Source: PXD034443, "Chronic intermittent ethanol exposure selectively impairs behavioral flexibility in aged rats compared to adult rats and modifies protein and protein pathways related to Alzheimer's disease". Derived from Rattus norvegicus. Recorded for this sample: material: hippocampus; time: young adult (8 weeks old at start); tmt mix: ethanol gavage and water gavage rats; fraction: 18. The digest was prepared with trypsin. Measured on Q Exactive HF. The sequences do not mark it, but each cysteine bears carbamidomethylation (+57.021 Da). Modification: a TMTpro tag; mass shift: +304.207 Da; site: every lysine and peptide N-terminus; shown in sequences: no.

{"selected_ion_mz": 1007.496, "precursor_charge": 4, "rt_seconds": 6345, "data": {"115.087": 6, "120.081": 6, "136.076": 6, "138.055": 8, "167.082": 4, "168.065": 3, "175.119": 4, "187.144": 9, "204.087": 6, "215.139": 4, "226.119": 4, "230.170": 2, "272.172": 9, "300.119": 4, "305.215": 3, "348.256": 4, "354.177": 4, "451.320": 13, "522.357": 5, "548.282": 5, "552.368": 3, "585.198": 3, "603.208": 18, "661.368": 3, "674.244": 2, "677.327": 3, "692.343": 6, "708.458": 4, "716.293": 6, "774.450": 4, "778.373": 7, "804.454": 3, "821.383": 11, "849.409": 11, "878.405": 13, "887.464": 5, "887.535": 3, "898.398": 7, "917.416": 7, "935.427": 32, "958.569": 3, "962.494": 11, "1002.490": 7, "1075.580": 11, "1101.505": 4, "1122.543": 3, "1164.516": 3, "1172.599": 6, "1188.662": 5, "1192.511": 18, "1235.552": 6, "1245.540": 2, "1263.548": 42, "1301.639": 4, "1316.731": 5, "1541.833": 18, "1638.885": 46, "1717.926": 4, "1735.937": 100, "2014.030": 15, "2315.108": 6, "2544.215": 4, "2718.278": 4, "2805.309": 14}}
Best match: EEEEGGPCAPSDMGDLLSIPPPQQILIATFEEPR [98%]
Elemental formula: C169[13C]7H277N41[15N]2O60S2 | Calculated mass: 4025.9563 Da | Explained intensity: 70% | Bond coverage: 18 of 33 | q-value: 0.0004 | Organism: Rattus norvegicus | Precursor neutral mass: 4025.955 Da
Annotated peaks: 120.081 [imm. F]; 175.119 [y1]; 226.119 [internal-PQ]; 272.172 [y2]; 300.119 [internal-PSD]; 305.215 [tag ion]; 354.177 [internal-PQQ]; 548.282 [internal-PPPQQ]; 603.208 [internal-PSDMGD]; 661.368 [internal-PPPQQI]; 677.327 [y5]; 692.343 [b3]; 778.373 [y6]; 821.383 [b4]; 849.409 [y7]; 878.405 [b5]; 917.416 [b6-H2O]; 935.427 [b6]; 962.494 [y8]; 1075.580 [y9]; 1164.516 [a8]; 1188.662 [y10]; 1192.511 [b8]; 1235.552 [a9]; 1245.540 [b9-H2O]; 1263.548 [b9]; 1316.731 [y11]; 1541.833 [y13]; 1638.885 [y14]; 1717.926 [y15-H2O]; 1735.937 [y15]